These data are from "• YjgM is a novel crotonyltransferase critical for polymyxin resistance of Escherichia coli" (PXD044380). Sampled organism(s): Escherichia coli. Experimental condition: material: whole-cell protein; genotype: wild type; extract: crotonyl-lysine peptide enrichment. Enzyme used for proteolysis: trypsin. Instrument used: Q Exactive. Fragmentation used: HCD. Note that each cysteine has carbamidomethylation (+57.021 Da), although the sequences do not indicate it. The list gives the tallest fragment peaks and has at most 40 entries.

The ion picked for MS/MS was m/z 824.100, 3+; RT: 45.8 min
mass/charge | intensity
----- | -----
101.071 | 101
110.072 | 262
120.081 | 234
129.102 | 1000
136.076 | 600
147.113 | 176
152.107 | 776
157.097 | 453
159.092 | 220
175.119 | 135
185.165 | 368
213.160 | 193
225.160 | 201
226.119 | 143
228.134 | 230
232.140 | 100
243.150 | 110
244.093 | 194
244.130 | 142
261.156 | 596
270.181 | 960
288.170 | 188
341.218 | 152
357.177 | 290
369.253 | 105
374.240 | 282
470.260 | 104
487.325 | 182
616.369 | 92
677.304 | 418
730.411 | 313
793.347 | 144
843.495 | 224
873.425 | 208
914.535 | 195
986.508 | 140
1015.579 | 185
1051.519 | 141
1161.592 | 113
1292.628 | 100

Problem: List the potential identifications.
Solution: GVLVASGK[+68.0262]HEDMYTAINELINK
How sure: highly likely
Lower-ranked matches: none found

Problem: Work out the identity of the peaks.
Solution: 129.102 -> a2; 270.181 -> b3; 136.076 -> immonium Y; 261.156 -> y2; 157.097 -> b2; 185.165 -> internal VL-CO; 730.411 -> y6; 357.177 -> internal INE; 374.240 -> y3; 110.072 -> immonium H; 228.134 -> internal IN; 843.495 -> y7; 914.535 -> y8; 244.093 -> internal NE; 213.160 -> internal VL; 1015.579 -> y9; 487.325 -> y4; 147.113 -> y1; 341.218 -> internal LIN; 244.130 -> y2-NH3; 1051.519 -> y18++; 1161.592 -> b11; 369.253 -> b4; 470.260 -> internal INEL; 1292.628 -> b12; 616.369 -> y5

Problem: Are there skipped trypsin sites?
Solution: The peptide contains none.

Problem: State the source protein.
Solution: Ribosome-associated factor Y (yfiA, P0AD51), residues 59 to 80.